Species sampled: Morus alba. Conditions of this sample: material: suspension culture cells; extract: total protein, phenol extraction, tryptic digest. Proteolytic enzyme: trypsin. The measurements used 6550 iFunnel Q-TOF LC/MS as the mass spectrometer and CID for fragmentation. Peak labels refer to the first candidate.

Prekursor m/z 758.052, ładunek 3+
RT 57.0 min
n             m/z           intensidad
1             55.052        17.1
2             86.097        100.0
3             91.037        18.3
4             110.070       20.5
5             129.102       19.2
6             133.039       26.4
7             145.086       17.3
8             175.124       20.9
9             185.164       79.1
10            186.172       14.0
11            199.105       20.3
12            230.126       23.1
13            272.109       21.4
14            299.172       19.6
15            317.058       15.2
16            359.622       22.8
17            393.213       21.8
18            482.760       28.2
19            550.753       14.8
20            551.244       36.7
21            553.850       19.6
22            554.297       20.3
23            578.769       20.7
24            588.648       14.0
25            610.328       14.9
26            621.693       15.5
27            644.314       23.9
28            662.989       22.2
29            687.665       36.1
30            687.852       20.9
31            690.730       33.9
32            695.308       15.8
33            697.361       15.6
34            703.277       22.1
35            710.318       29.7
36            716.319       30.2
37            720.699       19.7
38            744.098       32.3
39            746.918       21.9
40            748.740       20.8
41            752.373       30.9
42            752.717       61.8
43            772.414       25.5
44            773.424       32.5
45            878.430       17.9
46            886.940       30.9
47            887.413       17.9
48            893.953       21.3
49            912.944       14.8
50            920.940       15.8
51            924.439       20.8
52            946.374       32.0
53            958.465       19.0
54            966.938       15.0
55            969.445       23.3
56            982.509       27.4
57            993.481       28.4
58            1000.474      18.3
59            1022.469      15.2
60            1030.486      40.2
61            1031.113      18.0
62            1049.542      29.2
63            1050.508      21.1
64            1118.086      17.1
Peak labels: no ion series assigned
Peptide: no peptide assigned